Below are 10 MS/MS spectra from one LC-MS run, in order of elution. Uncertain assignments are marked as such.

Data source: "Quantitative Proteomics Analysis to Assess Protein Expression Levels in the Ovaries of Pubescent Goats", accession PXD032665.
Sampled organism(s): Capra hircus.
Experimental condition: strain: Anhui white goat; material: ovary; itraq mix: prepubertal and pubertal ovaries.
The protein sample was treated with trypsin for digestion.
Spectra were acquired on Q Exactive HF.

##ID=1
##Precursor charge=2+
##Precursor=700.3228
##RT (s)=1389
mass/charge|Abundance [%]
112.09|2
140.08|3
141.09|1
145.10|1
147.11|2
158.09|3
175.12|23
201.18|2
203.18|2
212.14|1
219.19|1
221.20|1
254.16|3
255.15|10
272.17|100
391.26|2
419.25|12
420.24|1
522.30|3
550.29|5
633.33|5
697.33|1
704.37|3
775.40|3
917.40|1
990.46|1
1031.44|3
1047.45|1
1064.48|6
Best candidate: unidentified

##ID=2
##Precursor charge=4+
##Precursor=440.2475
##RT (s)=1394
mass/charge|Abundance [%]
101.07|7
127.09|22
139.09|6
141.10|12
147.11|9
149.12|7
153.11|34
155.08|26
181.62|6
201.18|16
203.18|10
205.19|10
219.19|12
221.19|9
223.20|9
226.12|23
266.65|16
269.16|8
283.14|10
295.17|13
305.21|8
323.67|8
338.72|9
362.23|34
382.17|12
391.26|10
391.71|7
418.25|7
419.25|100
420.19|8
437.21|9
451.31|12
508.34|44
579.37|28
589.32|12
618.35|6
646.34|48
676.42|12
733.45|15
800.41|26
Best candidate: [+304.2054]-GGP[+15.9949]GGPGPQGPAGK[+304.2054]
Est. probability: 75%
Other contenders: -
Explained peaks: 451.31 [y1], 508.34 [y2], 579.37 [y3], 676.42 [y4], 338.72 [y4++], 733.45 [y5], 362.23 [b1], 419.25 [b2], 589.32 [b4], 646.34 [b5], 800.41 [b7], 391.26 [a2], 618.35 [a5], 127.09 [int(GP-CO)], 155.08 [int(GP)], 226.12 [int(PQ)], 283.14 [int(GPQ)], 382.17 [int(P[+15.9949]GGPG)], 437.21 [int(PGPQG)], 101.07 [Imm-Q]

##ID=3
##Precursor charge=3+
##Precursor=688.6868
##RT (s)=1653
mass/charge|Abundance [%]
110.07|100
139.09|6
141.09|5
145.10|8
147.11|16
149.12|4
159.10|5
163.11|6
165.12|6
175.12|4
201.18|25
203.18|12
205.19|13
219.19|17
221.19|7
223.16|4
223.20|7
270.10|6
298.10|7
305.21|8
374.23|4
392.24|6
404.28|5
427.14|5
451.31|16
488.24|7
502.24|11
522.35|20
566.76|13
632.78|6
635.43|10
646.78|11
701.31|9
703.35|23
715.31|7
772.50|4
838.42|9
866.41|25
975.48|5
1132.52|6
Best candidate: [+304.2054]-SVDD[-18.0106]YHEC[+57.0215]HLAK[+304.2054]
Est. probability: 30%
Other contenders: [+304.2054]-SVD[-18.0106]DYHEC[+57.0215]HLAK[+304.2054] [30%]; [+304.2054]-S[-18.0106]VDDYHEC[+57.0215]HLAK[+304.2054] [25%]
The peaks do not settle the modification site.
Explained peaks, assuming the first: 451.31 [y1], 522.35 [y2], 635.43 [y3], 772.50 [y4], 392.24 [b1], 703.35 [b4], 866.41 [b5], 502.24 [b6++], 1132.52 [b7], 566.76 [b7++], 646.78 [b8++], 715.31 [b9++], 838.42 [a5], 270.10 [int(C[+57.0215]H-CO)], 298.10 [int(C[+57.0215]H)], 427.14 [int(HEC[+57.0215])], 110.07 [Imm-H], 305.21 [whole tag]

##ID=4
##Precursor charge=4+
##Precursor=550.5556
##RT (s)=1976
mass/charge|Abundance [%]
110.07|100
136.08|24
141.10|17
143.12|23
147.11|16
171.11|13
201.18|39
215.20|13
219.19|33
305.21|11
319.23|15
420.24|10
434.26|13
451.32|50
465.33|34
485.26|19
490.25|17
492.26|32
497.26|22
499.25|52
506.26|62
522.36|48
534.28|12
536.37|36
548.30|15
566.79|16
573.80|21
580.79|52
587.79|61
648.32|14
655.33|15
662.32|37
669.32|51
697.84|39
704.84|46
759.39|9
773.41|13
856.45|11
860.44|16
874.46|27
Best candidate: unassigned

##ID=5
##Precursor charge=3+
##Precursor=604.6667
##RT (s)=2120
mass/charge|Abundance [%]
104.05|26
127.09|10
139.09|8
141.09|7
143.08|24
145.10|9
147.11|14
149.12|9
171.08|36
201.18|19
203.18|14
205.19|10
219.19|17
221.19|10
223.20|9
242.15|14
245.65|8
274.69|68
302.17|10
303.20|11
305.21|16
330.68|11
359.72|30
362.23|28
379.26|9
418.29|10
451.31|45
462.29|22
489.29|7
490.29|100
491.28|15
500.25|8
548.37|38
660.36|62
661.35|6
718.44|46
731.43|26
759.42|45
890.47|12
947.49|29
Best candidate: [+304.2054]-GQP[+15.9949]GVMGFP[+15.9949]GPK[+304.2054]
Est. probability: 75%
Other contenders: -
Explained peaks: 451.31 [y1], 548.37 [y2], 274.69 [y2++], 303.20 [y3++], 718.44 [y4], 359.72 [y4++], 362.23 [b1], 490.29 [b2], 660.36 [b4], 759.42 [b5], 890.47 [b6], 947.49 [b7], 462.29 [a2], 731.43 [a5], 143.08 [int(P[+15.9949]G-CO)], 171.08 [int(P[+15.9949]G)], 104.05 [Imm-M], 305.21 [whole tag]

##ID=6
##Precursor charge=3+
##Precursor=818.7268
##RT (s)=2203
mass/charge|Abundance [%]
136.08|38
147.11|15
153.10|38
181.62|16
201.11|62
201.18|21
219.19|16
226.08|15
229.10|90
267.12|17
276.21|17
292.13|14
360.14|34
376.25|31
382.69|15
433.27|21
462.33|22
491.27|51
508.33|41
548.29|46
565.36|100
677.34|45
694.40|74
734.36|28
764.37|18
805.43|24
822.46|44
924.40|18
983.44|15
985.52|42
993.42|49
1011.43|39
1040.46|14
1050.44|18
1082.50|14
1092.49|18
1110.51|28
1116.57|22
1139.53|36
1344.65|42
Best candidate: [+304.2054]-ADGESC[+57.0215]SVPMMYQE[+57.0215]GK[+304.2054]
Est. probability: 75%
Other contenders: -
Explained peaks: 508.33 [y2], 694.40 [y3], 822.46 [y4], 985.52 [y5], 1116.57 [y6], 1344.65 [y8], 376.25 [b1], 491.27 [b2], 548.29 [b3], 677.34 [b4], 764.37 [b5], 924.40 [b6], 1011.43 [b7], 1110.51 [b8], 805.43 [y4-NH3], 993.42 [b7-H2O], 1092.49 [b8-H2O], 983.44 [a7], 1082.50 [a8], 201.11 [int(PM-CO)], 229.10 [int(PM)], 360.14 [int(PMM)], 136.08 [Imm-Y]

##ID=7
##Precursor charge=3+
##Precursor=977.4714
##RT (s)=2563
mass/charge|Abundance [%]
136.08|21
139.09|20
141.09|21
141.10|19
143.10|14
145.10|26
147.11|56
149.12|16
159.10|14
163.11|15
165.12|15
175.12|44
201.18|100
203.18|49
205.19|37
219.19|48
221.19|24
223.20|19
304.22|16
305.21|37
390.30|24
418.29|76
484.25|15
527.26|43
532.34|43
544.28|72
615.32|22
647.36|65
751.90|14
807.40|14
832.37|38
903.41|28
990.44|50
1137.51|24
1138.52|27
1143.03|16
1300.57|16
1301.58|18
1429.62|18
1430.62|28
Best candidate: [+304.2054]-INN[+0.9840]C[+57.0215]K[+304.2054]FDEYFSAGC[+57.0215]APGSQR
Est. probability: 98%
Other contenders: -
Chemical formula: C112[13C]14H192N34[15N]2O40S2
Matched intensity: 53%
Explained peaks: 175.12 [y1], 544.28 [y5], 615.32 [y6], 832.37 [y8], 903.41 [y9], 990.44 [y10], 1137.51 [y11], 1300.57 [y12], 1429.62 [y13], 418.29 [b1], 532.34 [b2], 647.36 [b3], 807.40 [b4], 527.26 [y5-NH3], 390.30 [a1], 136.08 [Imm-Y], 1138.52 [y11 13C], 1301.58 [y12 13C], 1430.62 [y13 13C]

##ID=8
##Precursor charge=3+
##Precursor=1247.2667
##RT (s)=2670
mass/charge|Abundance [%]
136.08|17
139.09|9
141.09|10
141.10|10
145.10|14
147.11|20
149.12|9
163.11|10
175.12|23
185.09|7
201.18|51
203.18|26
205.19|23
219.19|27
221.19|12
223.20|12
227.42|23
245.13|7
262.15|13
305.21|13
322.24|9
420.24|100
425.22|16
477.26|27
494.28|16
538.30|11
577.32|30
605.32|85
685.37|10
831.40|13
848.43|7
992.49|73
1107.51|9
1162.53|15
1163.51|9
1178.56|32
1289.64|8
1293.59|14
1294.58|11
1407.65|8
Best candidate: [+304.2054]-N[+0.9840]GQPESEDK[+304.2054]YGTTTSQLDADGSYFLYSR selected as M+1
Est. probability: 90%
Other contenders: -
Chemical formula: C148[13C]14H244N40[15N]2O59
Matched intensity: 60%
Explained peaks: 175.12 [y1], 262.15 [y2], 425.22 [y3], 538.30 [y4], 685.37 [y5], 848.43 [y6], 992.49 [y8], 1107.51 [y9], 1178.56 [y10], 1293.59 [y11], 420.24 [b1], 477.26 [b2], 605.32 [b3], 831.40 [b5], 1162.53 [b8], 245.13 [y2-NH3], 577.32 [a3], 136.08 [Imm-Y]

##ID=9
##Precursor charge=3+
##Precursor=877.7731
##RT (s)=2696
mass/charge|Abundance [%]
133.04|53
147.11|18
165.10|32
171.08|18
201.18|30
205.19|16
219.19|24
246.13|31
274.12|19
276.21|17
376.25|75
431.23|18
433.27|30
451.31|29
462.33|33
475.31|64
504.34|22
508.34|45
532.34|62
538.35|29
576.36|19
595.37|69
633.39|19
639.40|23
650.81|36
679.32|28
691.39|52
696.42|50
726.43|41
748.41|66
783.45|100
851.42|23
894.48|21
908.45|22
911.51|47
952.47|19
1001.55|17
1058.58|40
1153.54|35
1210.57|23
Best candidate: none found

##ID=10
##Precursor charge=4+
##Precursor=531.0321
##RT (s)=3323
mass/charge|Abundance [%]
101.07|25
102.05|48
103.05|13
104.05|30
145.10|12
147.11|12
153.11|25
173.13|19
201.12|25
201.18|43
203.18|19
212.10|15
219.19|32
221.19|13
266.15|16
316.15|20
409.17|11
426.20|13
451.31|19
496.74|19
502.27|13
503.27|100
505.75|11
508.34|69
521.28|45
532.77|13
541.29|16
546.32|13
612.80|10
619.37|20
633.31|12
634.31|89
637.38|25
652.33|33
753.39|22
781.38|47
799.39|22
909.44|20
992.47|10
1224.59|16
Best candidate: none found